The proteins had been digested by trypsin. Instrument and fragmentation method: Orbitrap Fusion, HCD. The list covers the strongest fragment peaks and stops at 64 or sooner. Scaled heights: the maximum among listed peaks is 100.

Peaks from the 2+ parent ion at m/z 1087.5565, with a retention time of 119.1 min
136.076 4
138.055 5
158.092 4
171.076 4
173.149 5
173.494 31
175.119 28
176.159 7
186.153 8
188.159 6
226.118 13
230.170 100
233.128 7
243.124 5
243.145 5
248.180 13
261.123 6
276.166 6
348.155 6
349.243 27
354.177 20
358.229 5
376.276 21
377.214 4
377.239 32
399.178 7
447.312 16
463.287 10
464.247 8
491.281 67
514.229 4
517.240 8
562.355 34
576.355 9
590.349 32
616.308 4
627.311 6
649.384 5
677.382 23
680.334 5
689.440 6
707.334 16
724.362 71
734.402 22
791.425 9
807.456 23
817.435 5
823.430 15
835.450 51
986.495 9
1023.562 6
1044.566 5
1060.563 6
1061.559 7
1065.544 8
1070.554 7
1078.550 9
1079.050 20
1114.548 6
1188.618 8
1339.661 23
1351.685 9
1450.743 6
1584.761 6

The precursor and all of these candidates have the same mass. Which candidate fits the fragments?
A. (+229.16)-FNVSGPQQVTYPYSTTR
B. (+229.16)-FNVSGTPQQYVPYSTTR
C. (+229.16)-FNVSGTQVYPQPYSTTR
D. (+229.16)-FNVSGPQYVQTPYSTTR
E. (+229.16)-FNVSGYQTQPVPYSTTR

B; (+229.16)-FNVSGTPQQYVPYSTTR.

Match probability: 99%
What each peak is:
- 136.076: imm(Y)
- 158.092: y1-NH3
- 175.119: y1
- 226.118: int PQ
- 230.170: whole tag
- 233.128: int PY-CO
- 261.123: int PY
- 276.166: y2
- 348.155: int PYS
- 349.243: a1
- 354.177: int PQQ
- 377.214: y3
- 377.239: b1
- 463.287: a2
- 464.247: y4
- 491.281: b2
- 517.240: int PQQY
- 562.355: a3
- 590.349: b3
- 616.308: int PQQYV
- 627.311: y5
- 649.384: a4
- 677.382: b4
- 707.334: y6-NH3
- 724.362: y6
- 734.402: b5
- 807.456: a6
- 817.435: b6-H2O
- 823.430: y7
- 835.450: b6
- 986.495: y8
- 1060.563: b8
- 1061.559: b8 isotope
- 1078.550: precursor-H2O++
- 1079.050: precursor-NH3++
- 1114.548: y9
- 1188.618: b9
- 1339.661: y11
- 1351.685: b10
- 1450.743: b11
- 1584.761: y14